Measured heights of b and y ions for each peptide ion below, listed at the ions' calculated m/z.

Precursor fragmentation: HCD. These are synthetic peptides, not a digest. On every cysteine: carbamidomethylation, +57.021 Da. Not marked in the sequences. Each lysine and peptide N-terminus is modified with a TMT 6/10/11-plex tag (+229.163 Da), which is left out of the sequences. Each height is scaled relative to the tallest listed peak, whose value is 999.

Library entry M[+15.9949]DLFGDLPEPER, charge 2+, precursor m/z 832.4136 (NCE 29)
175.119 100 y1
377.206 40 b1
401.214 250 y3
492.233 110 b2
605.317 40 b3
627.310 80 y5
740.394 999 y6
752.385 30 b4
912.442 60 y8
924.433 490 b6
1037.517 90 b7
1059.510 50 y9
1172.595 150 y10
1263.613 120 b9
1287.622 50 y11
1489.708 30 b11

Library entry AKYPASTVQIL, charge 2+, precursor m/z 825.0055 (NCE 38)
132.102 60 y1
245.186 40 y2
301.207 40 b1
495.313 230 b5++
538.829 460 b6++
589.353 999 b7++
638.887 509 b8++
658.465 140 b2
702.916 559 b9++
759.458 20 b10++
821.529 140 b3
989.618 40 b5
1076.651 60 b6
1177.698 70 b7
1276.767 50 b8
1404.825 20 b9

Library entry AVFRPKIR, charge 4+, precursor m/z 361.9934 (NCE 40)
175.119 999 y1
248.176 300 y4+++
288.203 120 y2
300.210 20 y5+++
301.207 779 b1
323.234 70 y3++
349.233 50 y6+++
352.226 70 b4++
371.760 400 y4++
382.255 20 y7+++
400.276 569 b2
523.345 40 y6++
547.344 110 b3
742.514 50 y4
800.498 30 b5

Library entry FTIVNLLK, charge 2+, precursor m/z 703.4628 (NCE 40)
376.276 999 y1
377.239 739 b1
478.286 809 b2
489.360 500 y2
591.370 669 b3
602.444 240 y3
690.439 480 b4
716.487 549 y4
804.482 410 b5
815.555 390 y5
917.566 250 b6
928.639 150 y6
1029.687 220 y7
1030.650 210 b7

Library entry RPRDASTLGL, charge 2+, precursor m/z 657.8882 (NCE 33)
132.102 44 y1
189.123 133 y2
302.207 67 y3
386.271 977 b1
413.248 244 b5++
456.764 155 b6++
507.288 289 b7++
561.324 222 y6
563.830 777 b8++
592.341 955 b9++
639.425 266 b3
754.452 466 b4
929.505 999 y9